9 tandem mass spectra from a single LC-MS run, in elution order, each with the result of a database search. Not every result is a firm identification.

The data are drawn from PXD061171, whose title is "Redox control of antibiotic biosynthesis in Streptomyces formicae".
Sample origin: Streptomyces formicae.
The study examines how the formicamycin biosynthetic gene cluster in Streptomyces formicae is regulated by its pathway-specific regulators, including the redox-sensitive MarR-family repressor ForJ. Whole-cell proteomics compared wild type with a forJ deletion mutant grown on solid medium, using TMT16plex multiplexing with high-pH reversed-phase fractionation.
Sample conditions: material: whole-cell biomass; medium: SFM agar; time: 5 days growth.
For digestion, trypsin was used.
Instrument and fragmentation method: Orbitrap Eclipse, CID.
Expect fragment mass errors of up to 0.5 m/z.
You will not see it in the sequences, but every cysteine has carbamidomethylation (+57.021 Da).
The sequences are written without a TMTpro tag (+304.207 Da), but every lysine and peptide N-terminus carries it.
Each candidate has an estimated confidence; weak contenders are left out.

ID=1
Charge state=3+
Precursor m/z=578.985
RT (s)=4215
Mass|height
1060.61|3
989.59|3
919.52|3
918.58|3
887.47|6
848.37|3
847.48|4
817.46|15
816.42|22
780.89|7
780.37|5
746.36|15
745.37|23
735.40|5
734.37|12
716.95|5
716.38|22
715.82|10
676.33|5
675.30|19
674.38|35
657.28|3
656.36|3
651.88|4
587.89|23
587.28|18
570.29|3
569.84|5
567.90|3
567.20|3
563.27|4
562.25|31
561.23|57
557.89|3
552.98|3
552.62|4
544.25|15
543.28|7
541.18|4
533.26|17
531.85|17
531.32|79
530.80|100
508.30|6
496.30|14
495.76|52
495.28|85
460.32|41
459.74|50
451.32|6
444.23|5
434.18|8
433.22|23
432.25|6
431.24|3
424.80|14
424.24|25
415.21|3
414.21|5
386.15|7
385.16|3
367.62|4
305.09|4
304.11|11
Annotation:
  304.11 y(2) +ER
  561.23 y(4) +QE
  674.38 y(5) +L
  745.37 y(6) +A
  816.42 y(7) +A
  887.47 y(8) +A
  444.23 y(8)(2+)
  734.37 b(4)
  847.48 b(5) +L
  424.24 b(5)(2+)
  918.58 b(6) +A
  459.74 b(6)(2+)
  989.59 b(7) +A
  495.28 b(7)(2+)
  1060.61 b(8) +A
  530.80 b(8)(2+)
  715.82 b(11)(2+) +LQE
  780.37 b(12)(2+) +E
  543.28 y(4)-H2O
  544.25 y(4)-NH3
  656.36 y(5)-H2O
  433.22 y(3) or b(1)
  587.28 b(9)(2+) or b(3)-H2O
  675.30 y(5) 13C
  735.40 b(4) 13C
  848.37 b(5) 13C
Likeliest peptide: QATELAAALQEER picked at isotope +1
P(correct): 0.98
Calculated mass: 1732.9280 Da
Observed mass: 1733.933 Da (M+1 peak)

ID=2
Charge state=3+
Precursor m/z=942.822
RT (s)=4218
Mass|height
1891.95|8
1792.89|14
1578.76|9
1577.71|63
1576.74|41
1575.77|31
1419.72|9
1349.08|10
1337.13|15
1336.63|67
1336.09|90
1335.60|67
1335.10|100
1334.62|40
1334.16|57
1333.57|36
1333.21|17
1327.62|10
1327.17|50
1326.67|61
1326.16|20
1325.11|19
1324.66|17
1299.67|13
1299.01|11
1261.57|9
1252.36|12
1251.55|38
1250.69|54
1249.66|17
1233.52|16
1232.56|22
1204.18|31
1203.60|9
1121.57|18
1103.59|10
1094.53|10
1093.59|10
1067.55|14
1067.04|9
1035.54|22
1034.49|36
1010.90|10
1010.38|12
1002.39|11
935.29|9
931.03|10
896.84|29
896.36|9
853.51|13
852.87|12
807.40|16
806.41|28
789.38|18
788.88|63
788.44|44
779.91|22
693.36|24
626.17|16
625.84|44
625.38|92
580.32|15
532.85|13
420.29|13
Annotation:
  1249.66 y(8)
  625.38 y(8)(2+)
  1575.77 y(11) +PND
  852.87 y(12)(2+) +E
  896.84 y(13)(2+) +S
  1010.38 y(15)(2+) +EV
  1067.55 y(16)(2+) +L
  1203.60 y(18)(2+) +CL
  420.29 b(1) +D
  580.32 b(2) +C
  693.36 b(3) +L
  806.41 b(4) +L
  1034.49 b(6) +EV
  1121.57 b(7) +S
  1250.69 b(8) +E
  1576.74 b(11) +PND
  1326.67 b(18)(2+)
  1103.59 b(7)-H2O
  1232.56 b(8)-H2O
  1093.59 a(7)
  788.44 y(11)(2+) or b(4)-H2O
  807.40 b(4) 13C
  1035.54 b(6) 13C
  1233.52 b(8)-H2O 13C
  1251.55 b(8) 13C
Likeliest peptide: DCLLEVSEPNDGELVEKDR picked at isotope +1
P(correct): 0.90
Competing matches: DCLLEVSEPN(+0.98)DGELVEKDR 0.10
Deamidation and a 13C precursor both add about 1 Da.
Calculated mass: 2824.4410 Da
Observed mass: 2825.444 Da (M+1 peak)

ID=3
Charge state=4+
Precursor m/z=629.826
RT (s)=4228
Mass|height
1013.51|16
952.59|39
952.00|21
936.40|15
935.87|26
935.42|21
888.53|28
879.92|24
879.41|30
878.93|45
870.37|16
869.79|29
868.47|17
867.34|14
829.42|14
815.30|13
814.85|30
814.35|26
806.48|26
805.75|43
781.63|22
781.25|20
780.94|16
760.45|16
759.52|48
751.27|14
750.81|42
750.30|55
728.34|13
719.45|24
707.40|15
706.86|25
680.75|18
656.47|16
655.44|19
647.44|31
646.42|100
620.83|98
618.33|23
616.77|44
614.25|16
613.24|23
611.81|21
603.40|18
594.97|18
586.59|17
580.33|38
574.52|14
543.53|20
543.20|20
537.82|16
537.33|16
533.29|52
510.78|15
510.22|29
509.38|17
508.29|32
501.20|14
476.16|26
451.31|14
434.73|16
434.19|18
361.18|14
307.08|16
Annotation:
  361.18 y(3) +ADR
  476.16 y(4) +D
  613.24 y(5) +H
  728.34 y(6) +D
  1013.51 y(9) +ATL
  706.86 y(12)(2+) +YHV
  750.30 y(13)(2+) +S
  814.85 y(14)(2+) +Q
  878.93 y(15)(2+) +E
  935.42 y(16)(2+) +L
  434.19 b(1) +E
  533.29 b(2) +V
  646.42 b(3) +L
  759.52 b(4) +L
  888.53 b(5) +E
  952.00 b(14)(2+)
  647.44 b(3) 13C
  760.45 b(4) 13C
Likeliest peptide: EVLLEQSYHVATLDHDADR picked at isotope +1
P(correct): 0.99
Calculated mass: 2514.2675 Da
Observed mass: 2515.275 Da (M+1 peak)

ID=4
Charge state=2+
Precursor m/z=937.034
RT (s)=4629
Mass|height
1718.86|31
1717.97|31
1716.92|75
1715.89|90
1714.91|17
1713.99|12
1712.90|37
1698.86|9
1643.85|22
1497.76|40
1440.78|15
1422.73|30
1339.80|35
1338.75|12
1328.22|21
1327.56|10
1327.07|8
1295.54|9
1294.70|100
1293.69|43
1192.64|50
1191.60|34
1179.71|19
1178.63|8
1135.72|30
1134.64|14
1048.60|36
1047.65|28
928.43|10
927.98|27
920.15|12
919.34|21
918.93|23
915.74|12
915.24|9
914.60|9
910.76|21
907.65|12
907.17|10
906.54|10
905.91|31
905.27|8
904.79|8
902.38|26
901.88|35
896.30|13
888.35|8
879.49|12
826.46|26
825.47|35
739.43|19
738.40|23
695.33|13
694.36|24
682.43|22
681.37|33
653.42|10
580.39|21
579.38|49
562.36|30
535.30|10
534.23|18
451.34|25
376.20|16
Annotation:
  451.34 y(1) +K
  579.38 y(2) +Q
  694.36 y(3) +D
  825.47 y(4) +M
  1134.64 y(7) +PVI
  1191.60 y(8) +G
  1338.75 y(9) +F
  376.20 b(1) +A
  534.23 b(3) +GT
  681.37 b(4) +F
  738.40 b(5) +G
  1047.65 b(8) +PVI
  1178.63 b(9) +M
  1293.69 b(10) +D
  562.36 y(2)-NH3
  1422.73 y(10)-NH3
  653.42 a(4)
  906.54 a(7)
  580.39 y(2) 13C
  695.33 y(3) 13C
Likeliest peptide: AGTFGPVIMDQK picked at isotope +1
P(correct): 0.99
Calculated mass: 1871.0472 Da
Observed mass: 1872.053 Da (M+1 peak)

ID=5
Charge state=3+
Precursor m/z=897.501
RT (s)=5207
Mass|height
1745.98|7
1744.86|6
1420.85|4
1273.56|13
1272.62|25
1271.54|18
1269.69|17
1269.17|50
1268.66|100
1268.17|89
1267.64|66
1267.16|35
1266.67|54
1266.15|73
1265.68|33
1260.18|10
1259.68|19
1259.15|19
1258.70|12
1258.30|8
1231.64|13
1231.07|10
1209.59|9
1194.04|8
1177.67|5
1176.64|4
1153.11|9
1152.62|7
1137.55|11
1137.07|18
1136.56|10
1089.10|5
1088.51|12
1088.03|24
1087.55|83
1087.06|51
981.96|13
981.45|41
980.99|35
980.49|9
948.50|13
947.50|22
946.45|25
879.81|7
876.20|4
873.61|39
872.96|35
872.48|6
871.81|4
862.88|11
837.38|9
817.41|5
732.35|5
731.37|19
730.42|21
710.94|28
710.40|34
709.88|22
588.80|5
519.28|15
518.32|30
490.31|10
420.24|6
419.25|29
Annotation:
  1176.64 y(7)
  588.80 y(7)(2+)
  710.40 y(9)(2+) +IE
  872.96 y(12)(2+) +PLD
  980.99 y(14)(2+) +SE
  1087.06 y(16)(2+) +PD
  1136.56 y(17)(2+) +V
  419.25 b(1) +N
  518.32 b(2) +V
  730.42 b(4) +PD
  817.41 b(5) +S
  946.45 b(6) +E
  1271.54 b(9) +PLD
  871.81 b(13)(2+)
  1087.55 b(14)(2+) +K
  1258.30 b(17)(2+) +EIV
  490.31 a(2)
  420.24 b(1) 13C
Likeliest peptide: NVPDSEPLDIEEVKEIVR picked at isotope +1
P(correct): 0.98
Calculated mass: 2688.4831 Da
Observed mass: 2689.481 Da (M+1 peak)

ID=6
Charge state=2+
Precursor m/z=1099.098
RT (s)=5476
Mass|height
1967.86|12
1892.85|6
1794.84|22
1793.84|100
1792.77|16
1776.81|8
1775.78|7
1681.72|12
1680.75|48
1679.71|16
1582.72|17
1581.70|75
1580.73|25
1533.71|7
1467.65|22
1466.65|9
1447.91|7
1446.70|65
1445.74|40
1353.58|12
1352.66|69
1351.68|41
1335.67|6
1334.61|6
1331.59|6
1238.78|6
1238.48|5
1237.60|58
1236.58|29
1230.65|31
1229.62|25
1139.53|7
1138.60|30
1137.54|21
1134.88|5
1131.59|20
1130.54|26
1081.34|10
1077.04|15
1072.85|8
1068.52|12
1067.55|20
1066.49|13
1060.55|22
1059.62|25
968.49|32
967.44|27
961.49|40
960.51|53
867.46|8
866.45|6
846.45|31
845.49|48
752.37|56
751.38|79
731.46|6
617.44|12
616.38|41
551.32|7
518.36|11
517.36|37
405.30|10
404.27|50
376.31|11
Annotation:
  551.32 y(5)
  751.38 y(7) +SL
  866.45 y(8) +D
  967.44 y(9) +T
  1066.49 y(10) +V
  1137.54 y(11) +A
  1236.58 y(12) +V
  1351.68 y(13) +D
  1466.65 y(14) +D
  1580.73 y(15) +N
  1679.71 y(16) +V
  1792.77 y(17) +L
  517.36 b(2) +VL
  616.38 b(3) +V
  845.49 b(5) +ND
  960.51 b(6) +D
  1059.62 b(7) +V
  1130.54 b(8) +A
  1229.62 b(9) +V
  1445.74 b(11) +TD
  1334.61 y(13)-NH3
  376.31 a(1)
  404.27 b(1) or y(4)
  518.36 b(2) 13C
  617.44 b(3) 13C
  846.45 b(5) 13C
  961.49 b(6) 13C
  1131.59 b(8) 13C
  1335.67 y(13)-NH3 13C
Likeliest peptide: VLVNDDVAVTDSLFTAGR picked at isotope +1
P(correct): 0.95
Calculated mass: 2195.1759 Da
Observed mass: 2196.181 Da (M+1 peak)

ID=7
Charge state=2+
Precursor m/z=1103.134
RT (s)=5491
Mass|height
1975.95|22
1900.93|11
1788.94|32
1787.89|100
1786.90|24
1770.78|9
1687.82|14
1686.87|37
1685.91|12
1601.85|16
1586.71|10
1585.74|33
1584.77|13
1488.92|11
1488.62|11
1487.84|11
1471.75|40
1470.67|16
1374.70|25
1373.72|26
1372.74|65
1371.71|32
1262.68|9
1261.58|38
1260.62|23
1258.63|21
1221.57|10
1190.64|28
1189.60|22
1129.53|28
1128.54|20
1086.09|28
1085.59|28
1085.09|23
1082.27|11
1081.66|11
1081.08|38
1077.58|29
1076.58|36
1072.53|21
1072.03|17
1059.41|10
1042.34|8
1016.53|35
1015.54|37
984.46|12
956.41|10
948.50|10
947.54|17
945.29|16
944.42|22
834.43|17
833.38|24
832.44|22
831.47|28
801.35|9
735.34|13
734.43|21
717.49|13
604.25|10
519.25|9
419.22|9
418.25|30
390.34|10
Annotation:
  604.25 y(5)
  831.47 y(7) +NL
  944.42 y(8) +L
  1015.54 y(9) +A
  1128.54 y(10) +L
  1371.71 y(12) +NE
  1584.77 y(14) +NV
  1685.91 y(15) +T
  1786.90 y(16) +T
  418.25 b(1) +L
  519.25 b(2) +T
  734.43 b(4) +TN
  833.38 b(5) +V
  947.54 b(6) +N
  1076.58 b(7) +E
  1189.60 b(8) +L
  1260.62 b(9) +A
  1487.84 b(11) +LN
  1059.41 b(7)-NH3
  390.34 a(1)
  717.49 y(6) or b(4)-NH3
  1470.67 y(13) or b(11)-NH3
  419.22 b(1) 13C
  834.43 b(5) 13C
  945.29 y(8) 13C
  948.50 b(6) 13C
  1077.58 b(7) 13C
Likeliest peptide: LTTNVNELALNLTTQVR picked at isotope +1
P(correct): 0.55
Competing matches: LTTNVNELALN(+0.98)LTTQVR 0.35; LTTN(+0.98)VNELALNLTTQVR 0.05
Deamidation and a 13C precursor both add about 1 Da.
Observed mass: 2204.253 Da (M+1 peak)

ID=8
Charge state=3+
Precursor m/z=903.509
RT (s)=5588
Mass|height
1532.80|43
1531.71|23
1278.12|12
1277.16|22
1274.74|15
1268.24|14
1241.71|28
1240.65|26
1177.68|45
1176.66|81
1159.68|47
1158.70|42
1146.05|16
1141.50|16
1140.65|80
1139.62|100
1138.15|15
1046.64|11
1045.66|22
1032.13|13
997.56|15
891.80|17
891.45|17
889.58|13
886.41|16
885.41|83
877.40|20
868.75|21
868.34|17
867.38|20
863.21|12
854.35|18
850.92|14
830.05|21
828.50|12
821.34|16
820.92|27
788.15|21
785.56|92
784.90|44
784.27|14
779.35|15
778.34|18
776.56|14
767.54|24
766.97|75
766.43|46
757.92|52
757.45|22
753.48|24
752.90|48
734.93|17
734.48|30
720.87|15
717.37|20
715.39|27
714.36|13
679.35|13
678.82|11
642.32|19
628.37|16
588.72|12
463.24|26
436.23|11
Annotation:
  628.37 y(5)
  715.39 y(6) +S
  828.50 y(7) +L
  1139.62 y(10) +PTL
  1240.65 y(11) +T
  1531.71 y(14) +PGH
  766.43 y(14)(2+)
  1146.05 y(21)(2+)
  717.37 b(3) +LWL
  889.58 b(5) +TA
  1176.66 b(8) +SSL
  734.48 b(11)(2+) +PGH
  784.90 b(12)(2+) +T
  997.56 b(16)(2+)
  1045.66 b(7)-H2O
  1158.70 b(8)-H2O
  1046.64 b(7)-H2O 13C
  1140.65 y(10) 13C
  1177.68 b(8) 13C
Likeliest peptide: LWLTASSLPGHTPTLLSPDQLR picked at isotope +1
P(correct): 0.90
Calculated mass: 2706.5029 Da
Observed mass: 2707.505 Da (M+1 peak)

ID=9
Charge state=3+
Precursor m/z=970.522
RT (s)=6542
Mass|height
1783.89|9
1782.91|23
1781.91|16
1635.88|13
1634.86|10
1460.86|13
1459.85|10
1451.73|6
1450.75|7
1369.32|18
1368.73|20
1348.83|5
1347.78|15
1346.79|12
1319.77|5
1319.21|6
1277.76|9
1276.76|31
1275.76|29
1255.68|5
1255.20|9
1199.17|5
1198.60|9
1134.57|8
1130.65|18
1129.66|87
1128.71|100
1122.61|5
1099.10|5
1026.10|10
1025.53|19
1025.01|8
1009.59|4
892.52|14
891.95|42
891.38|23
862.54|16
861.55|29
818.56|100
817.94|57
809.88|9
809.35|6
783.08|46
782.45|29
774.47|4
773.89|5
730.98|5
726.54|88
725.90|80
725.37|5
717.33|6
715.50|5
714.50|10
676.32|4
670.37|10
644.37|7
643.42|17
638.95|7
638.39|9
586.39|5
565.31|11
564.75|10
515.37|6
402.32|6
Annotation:
  402.32 y(3) +QVR
  515.37 y(4) +L
  586.39 y(5) +A
  643.42 y(6) +G
  714.50 y(7) +A
  861.55 y(8) +F
  1128.71 y(11) +PGI
  1275.76 y(12) +F
  638.39 y(12)(2+)
  1346.79 y(13) +A
  1459.85 y(14) +L
  670.37 b(3) +SDY
  1009.59 b(6) +PNQ
  1122.61 b(7) +I
  676.32 b(9)(2+) +N(+0.98)N
  1450.75 b(10) +V
  725.90 b(10)(2+)
  782.45 b(11)(2+) +L
  1634.86 b(12) +A
  817.94 b(12)(2+)
  1781.91 b(13) +F
  891.95 b(13)(2+)
  1025.53 b(16)(2+) +PGI
  1198.60 b(20)(2+)
  644.37 y(6) 13C
  715.50 y(7) 13C
  862.54 y(8) 13C
  1129.66 y(11) 13C
  1451.73 b(10) 13C
Likeliest peptide: SDYPNQIN(+0.98)NVLAFPGIFAGALQVR
P(correct): 0.50
Competing matches: SDYPNQINN(+0.98)VLAFPGIFAGALQVR 0.45
Same sequence; the site is what is uncertain.
Observed mass: 2908.544 Da